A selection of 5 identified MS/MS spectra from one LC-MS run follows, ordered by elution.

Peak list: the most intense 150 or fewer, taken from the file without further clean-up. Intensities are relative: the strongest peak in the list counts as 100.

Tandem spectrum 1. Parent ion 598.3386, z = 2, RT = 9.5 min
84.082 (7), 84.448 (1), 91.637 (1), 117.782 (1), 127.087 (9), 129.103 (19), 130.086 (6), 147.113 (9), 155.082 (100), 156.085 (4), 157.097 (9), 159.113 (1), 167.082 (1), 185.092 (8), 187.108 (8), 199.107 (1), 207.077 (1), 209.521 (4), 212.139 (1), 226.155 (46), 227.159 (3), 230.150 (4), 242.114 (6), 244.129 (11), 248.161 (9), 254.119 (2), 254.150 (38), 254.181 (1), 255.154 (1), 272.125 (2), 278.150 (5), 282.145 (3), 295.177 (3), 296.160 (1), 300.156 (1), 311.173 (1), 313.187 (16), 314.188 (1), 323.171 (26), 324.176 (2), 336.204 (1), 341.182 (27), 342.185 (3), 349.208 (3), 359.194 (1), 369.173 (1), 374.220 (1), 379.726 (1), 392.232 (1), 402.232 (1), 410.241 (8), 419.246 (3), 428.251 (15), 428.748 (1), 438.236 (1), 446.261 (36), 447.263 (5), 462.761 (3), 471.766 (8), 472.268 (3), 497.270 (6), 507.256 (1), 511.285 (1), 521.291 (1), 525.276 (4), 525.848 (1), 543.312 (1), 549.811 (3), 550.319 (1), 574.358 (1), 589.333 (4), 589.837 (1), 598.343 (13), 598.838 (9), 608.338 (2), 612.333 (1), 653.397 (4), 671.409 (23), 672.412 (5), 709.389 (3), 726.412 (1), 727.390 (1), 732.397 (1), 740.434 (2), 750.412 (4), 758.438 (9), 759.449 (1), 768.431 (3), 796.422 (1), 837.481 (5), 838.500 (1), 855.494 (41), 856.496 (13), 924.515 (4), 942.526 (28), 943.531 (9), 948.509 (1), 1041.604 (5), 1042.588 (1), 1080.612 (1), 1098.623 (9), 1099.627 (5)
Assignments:
mz,ion
147.113,y1 +K
248.161,y2 +T
349.208,y3 +T
446.261,y4 +P
574.358,y5 +K
671.409,y6 +P
336.204,y6++
758.438,y7 +S
379.726,y7++
855.494,y8 +P
428.251,y8++
942.526,y9 +S
471.766,y9++
1041.604,y10 +V
1098.623,y11 +G
549.811,y11++
155.082,b2 +PG
254.150,b3 +V
341.182,b4 +S
438.236,b5 +P
750.412,b8 +SPK
948.509,b10 +PT
129.103,y1-H2O
130.086,y1-NH3
230.150,y2-H2O
653.397,y6-H2O
740.434,y7-H2O
837.481,y8-H2O
419.246,y8-H2O++
924.515,y9-H2O
462.761,y9-H2O++
1080.612,y11-H2O
323.171,b4-H2O
507.256,b6-H2O
732.397,b8-H2O
127.087,a2
226.155,a3
313.187,a4
410.241,a5
589.333,precursor-H2O++
157.097,internal-GV
159.113,internal-VS-CO
167.082,internal-SP-H2O
185.092,internal-SP
187.108,internal-VS
199.107,internal-PT
244.129,internal-GVS
272.125,internal-SPS
282.145,internal-PSP
300.156,internal-PTT
608.338,internal-PSPKPT
84.082,Imm-K-NH3
156.085,b2 13C
227.159,a3 13C
255.154,b3 13C
314.188,a4 13C
324.176,b4-H2O 13C
342.185,b4 13C
428.748,y8++ 13C
447.263,y4 13C
472.268,y9++ 13C
589.837,precursor-H2O++ 13C
672.412,y6 13C
759.449,y7 13C
856.496,y8 13C
943.531,y9 13C
1099.627,y11 13C
What it could be:
1. PGVSPSPKPTTK 99%

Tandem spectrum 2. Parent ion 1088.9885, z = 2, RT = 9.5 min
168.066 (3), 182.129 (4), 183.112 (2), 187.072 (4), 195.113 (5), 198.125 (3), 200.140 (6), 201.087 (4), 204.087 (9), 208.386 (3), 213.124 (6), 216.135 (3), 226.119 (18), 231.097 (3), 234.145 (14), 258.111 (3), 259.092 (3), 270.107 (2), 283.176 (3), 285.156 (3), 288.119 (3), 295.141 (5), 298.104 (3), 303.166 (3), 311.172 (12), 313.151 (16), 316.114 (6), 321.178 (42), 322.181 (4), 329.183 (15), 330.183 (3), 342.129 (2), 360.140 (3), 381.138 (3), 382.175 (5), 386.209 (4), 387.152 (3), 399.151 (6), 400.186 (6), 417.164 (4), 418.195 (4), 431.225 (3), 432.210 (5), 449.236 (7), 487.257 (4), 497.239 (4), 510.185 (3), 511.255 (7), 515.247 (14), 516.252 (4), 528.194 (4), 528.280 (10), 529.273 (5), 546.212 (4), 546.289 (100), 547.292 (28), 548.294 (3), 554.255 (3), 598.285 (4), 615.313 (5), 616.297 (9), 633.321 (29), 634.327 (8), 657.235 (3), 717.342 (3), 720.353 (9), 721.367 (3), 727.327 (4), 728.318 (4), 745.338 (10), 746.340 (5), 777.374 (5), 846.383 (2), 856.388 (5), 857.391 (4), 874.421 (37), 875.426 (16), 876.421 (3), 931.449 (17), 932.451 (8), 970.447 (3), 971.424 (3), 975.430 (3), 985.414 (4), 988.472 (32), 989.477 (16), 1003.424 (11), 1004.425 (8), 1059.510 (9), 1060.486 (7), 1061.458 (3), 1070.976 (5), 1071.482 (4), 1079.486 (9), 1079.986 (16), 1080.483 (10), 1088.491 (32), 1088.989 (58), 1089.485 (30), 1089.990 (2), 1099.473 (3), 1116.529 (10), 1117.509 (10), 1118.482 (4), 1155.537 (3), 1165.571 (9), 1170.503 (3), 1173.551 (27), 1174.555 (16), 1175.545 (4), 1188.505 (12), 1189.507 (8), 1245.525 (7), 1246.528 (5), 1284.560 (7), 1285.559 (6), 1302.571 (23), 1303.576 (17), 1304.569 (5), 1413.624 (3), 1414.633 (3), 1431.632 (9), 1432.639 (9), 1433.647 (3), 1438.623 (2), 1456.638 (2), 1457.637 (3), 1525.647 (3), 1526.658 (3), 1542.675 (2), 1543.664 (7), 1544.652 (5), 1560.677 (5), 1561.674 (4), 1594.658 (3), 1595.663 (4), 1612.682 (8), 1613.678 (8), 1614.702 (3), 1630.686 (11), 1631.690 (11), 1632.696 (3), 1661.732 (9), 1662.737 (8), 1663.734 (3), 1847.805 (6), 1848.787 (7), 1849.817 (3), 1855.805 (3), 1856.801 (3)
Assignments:
mz,ion
234.145,y2 +SK
321.178,y3 +S
449.236,y4 +Q
546.289,y5 +P
633.321,y6 +S
720.353,y7 +S
777.374,y8 +G
874.421,y9 +P
931.449,y10 +G
988.472,y11 +G
1059.510,y12 +A
1116.529,y13 +G
1173.551,y14 +G
1431.632,y16 +EE
1560.677,y17 +E
1661.732,y18 +T
1847.805,y20 +GE
200.140,b2 +KA
329.183,b3 +E
386.209,b4 +G
515.247,b5 +E
616.297,b6 +T
745.338,b7 +E
1003.424,b9 +EE
1188.505,b12 +GGA
1245.525,b13 +G
1543.664,b17
1630.686,b18 +S
1855.805,b20 +PQ
216.135,y2-H2O
303.166,y3-H2O
431.225,y4-H2O
432.210,y4-NH3
528.280,y5-H2O
615.313,y6-H2O
1155.537,y14-H2O
1413.624,y16-H2O
1542.675,y17-H2O
182.129,b2-H2O
183.112,b2-NH3
311.172,b3-H2O
497.239,b5-H2O
598.285,b6-H2O
727.327,b7-H2O
728.318,b7-NH3
985.414,b9-H2O
1170.503,b12-H2O
1438.623,b16-H2O
1525.647,b17-H2O
1612.682,b18-H2O
717.342,a7
975.430,a9
1079.486,precursor-H2O++
1088.491,precursor++
187.072,internal-EG
198.125,internal-PQ-CO
201.087,internal-AE
226.119,internal-PQ
231.097,internal-ET
258.111,internal-AEG
259.092,internal-EE
270.107,internal-GET-H2O
288.119,internal-GET
295.141,internal-SPQ-H2O
298.104,internal-EGE-H2O
313.151,internal-SPQ
316.114,internal-EGE
342.129,internal-ETE-H2O
360.140,internal-ETE
387.152,internal-AEGE
400.186,internal-SSPQ
417.164,internal-EGET
554.255,internal-PGSSPQ
322.181,y3 13C
330.183,b3 13C
516.252,b5 13C
547.292,y5 13C
548.294,y5 13C2
634.327,y6 13C
746.340,b7 13C
875.426,y9 13C
932.451,y10 13C
989.477,y11 13C
1004.425,b9 13C
1079.986,precursor-H2O++ 13C
1080.483,precursor-H2O++ 13C2
1088.989,precursor++ 13C
1089.485,precursor++ 13C2
1089.990,precursor++ 13C3
1174.555,y14 13C
1189.507,b12 13C
1246.528,b13 13C
1414.633,y16-H2O 13C
1432.639,y16 13C
1433.647,y16 13C2
1526.658,b17-H2O 13C
1561.674,y17 13C
1613.678,b18-H2O 13C
1631.690,b18 13C
1632.696,b18 13C2
1662.737,y18 13C
1663.734,y18 13C2
1856.801,b20 13C
What it could be:
1. KAEGETEEEGGAGGPGSSPQSSK isolated at M+1 99%

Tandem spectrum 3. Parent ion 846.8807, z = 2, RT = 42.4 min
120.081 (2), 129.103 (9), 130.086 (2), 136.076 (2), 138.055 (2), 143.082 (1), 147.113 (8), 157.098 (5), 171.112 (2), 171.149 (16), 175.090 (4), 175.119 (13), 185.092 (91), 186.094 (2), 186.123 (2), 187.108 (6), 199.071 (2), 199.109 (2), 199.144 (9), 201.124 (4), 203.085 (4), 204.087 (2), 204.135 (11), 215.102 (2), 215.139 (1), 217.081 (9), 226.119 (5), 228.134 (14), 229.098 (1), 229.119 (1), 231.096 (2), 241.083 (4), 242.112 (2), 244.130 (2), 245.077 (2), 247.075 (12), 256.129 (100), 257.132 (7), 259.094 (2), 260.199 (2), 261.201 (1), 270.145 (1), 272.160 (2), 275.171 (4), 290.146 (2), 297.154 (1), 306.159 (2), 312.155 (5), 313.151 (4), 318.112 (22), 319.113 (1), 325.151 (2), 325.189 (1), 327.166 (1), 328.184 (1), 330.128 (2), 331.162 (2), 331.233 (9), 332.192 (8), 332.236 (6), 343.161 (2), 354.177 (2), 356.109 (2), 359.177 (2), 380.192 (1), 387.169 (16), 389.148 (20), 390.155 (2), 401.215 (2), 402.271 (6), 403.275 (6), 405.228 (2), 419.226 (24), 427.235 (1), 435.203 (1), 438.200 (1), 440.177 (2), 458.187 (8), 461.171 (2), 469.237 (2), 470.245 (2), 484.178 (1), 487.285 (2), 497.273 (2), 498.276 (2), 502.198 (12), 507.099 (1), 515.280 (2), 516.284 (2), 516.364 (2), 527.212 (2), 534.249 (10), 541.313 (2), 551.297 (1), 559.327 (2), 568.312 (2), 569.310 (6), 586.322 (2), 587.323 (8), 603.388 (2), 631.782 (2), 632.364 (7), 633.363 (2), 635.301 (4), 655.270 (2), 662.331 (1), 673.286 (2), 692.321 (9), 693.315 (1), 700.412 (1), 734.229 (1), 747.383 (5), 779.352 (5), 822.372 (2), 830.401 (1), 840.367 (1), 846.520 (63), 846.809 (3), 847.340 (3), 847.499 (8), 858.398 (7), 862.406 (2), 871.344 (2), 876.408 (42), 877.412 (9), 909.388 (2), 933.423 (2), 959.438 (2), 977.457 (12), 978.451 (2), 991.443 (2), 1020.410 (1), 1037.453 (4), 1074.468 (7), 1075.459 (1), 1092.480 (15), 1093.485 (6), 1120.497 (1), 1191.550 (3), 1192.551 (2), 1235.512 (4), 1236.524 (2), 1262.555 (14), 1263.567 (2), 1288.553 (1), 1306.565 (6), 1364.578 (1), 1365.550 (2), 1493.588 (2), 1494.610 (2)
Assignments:
mz,ion
175.119,y1 +R
306.159,y2 +M
405.228,y3 +V
632.364,y6 +GGI
747.383,y7 +D
862.406,y8 +D
991.443,y9 +E
1120.497,y10 +E
1235.512,y11 +D
1364.578,y12 +E
1493.588,y13 +E
199.144,b2 +VV
328.184,b3 +E
171.149,a2
633.363,y6 13C
1236.524,y11 13C
What it could be:
1. VVEEDEEDDGGIVMR isolated at M+1 85%

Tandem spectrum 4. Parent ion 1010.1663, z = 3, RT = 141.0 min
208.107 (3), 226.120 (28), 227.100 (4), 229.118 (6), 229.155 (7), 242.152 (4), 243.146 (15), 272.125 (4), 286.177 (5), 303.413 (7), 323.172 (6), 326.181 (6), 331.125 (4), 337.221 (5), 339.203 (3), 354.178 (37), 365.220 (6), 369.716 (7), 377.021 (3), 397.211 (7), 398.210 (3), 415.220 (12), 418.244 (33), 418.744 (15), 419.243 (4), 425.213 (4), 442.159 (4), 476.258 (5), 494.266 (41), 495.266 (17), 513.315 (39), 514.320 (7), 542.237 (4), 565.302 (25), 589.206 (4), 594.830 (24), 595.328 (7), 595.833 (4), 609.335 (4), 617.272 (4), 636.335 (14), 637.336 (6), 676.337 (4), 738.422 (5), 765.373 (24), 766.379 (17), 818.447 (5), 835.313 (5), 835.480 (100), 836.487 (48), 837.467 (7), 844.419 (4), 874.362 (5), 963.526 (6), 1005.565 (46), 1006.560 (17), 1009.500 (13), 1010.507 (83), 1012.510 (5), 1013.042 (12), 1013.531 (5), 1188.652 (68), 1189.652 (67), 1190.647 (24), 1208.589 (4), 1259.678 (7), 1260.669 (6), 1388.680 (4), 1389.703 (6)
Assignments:
mz,ion
513.315,y4
738.422,y6 +PQ
369.716,y6++
835.480,y7 +P
418.244,y7++
963.526,y8 +Q
1188.652,y11 +PGA
594.830,y11++
1259.678,y12 +A
286.177,b3 +SVV
415.220,b4 +E
617.272,b6 +SD
874.362,b8 +QE
818.447,y7-NH3
397.211,b4-H2O
1009.500,precursor+++
226.120,internal-QP
227.100,internal-EP
229.118,internal-VE
242.152,internal-LQ
272.125,internal-EAA
323.172,internal-QPP
331.125,internal-SDQ
339.203,internal-QPL
354.178,internal-PGAQ
365.220,internal-PPGL
565.302,internal-PPGLEA
398.210,b4-H2O 13C
418.744,y7++ 13C
419.243,y7++ 13C2
514.320,y4 13C
595.328,y11++ 13C
595.833,y11++ 13C2
836.487,y7 13C
1189.652,y11 13C
1190.647,y11 13C2
What it could be:
1. SVVESDQEEPPGLEAAEAPGAQPPQPLQR isolated at M+2 85%

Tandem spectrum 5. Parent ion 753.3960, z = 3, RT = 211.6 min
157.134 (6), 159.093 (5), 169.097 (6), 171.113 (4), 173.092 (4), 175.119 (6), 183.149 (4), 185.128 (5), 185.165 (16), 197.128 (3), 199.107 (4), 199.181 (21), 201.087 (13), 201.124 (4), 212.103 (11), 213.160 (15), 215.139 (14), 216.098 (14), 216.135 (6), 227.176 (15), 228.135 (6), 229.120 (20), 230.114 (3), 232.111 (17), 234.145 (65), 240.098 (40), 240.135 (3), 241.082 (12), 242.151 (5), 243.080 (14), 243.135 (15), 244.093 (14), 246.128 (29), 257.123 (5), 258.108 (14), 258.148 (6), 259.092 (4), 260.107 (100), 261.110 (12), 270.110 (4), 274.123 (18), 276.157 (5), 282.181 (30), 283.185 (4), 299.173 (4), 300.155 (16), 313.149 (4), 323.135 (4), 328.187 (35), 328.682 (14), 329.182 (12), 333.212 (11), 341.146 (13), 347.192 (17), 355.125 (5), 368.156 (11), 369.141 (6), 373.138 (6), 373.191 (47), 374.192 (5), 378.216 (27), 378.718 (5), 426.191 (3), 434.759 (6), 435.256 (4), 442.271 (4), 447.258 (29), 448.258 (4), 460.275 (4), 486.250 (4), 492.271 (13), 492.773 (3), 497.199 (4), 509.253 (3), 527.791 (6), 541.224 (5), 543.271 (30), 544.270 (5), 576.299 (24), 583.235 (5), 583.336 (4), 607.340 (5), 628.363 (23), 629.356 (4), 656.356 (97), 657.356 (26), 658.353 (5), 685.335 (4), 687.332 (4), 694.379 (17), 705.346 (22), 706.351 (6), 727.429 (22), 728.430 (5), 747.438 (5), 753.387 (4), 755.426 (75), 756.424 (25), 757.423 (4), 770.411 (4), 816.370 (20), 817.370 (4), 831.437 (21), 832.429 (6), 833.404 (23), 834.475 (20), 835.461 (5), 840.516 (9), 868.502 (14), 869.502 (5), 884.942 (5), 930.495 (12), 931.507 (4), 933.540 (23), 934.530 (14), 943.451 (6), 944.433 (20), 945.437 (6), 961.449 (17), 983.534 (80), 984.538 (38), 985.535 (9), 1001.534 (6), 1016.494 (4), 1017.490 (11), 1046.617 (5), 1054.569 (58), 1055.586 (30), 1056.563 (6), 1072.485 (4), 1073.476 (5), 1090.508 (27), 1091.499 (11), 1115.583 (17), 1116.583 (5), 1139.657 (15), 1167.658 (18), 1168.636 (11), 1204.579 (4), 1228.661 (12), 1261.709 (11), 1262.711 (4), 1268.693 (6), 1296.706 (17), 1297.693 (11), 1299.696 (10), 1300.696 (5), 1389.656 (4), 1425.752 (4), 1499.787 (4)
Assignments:
mz,ion
234.145,y2 +SK
333.212,y3 +V
447.258,y4 +N
576.299,y5 +E
705.346,y6 +E
833.404,y7 +Q
1090.508,y9 +EQ
1389.656,y12 +DAL
486.250,b4
543.271,b5 +G
656.356,b6 +I
328.682,b6++
755.426,b7 +V
378.216,b7++
868.502,b8 +L
434.759,b8++
983.534,b9 +D
492.271,b9++
1054.569,b10 +A
527.791,b10++
1167.658,b11 +L
1296.706,b12 +E
216.135,y2-H2O
687.332,y6-H2O
816.370,y7-NH3
943.451,y8-H2O
944.433,y8-NH3
1072.485,y9-H2O
1073.476,y9-NH3
832.429,b15-H2O++
628.363,a6
727.429,a7
840.516,a8
1139.657,a11
157.134,internal-AL-CO
171.113,internal-GI
185.128,internal-AL
185.165,internal-IV-CO
199.107,internal-TP
201.124,internal-LD-CO
213.160,internal-IV
215.139,internal-LE-CO
216.098,internal-EN-CO
229.120,internal-LD
230.114,internal-EQ-CO
240.098,internal-EQ-H2O
241.082,internal-EE-H2O
243.135,internal-LE
244.093,internal-EN
257.123,internal-QQ
258.108,internal-EQ
259.092,internal-EE
300.155,internal-LDA
328.187,internal-VLD
355.125,internal-EEN-H2O
373.138,internal-EEN
329.182,b6++ 13C
378.718,b7++ 13C
448.258,y4 13C
492.773,b9++ 13C
544.270,b5 13C
657.356,b6 13C
658.353,b6 13C2
706.351,y6 13C
728.430,a7 13C
756.424,b7 13C
757.423,b7 13C2
817.370,y7-NH3 13C
869.502,b8 13C
945.437,y8-NH3 13C
984.538,b9 13C
985.535,b9 13C2
What it could be:
1. RTPMGIVLDALEQQEENVSK isolated at M+1 99%

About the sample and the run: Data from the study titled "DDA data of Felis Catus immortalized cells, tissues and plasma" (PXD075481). Taxon: Felis catus. Resource study building a PeptideAtlas of the domestic cat proteome from immortalized feline cell lines, several tissues and serum using DDA proteomics. Tissues come from a single healthy cat, acquired as technical replicate runs; the aim is identification coverage, not comparison between groups. Sample details: material: brain tissue; health: healthy. Enzymatic digestion was performed using trypsin. MS2 spectra: HCD, acquired on Q Exactive HF.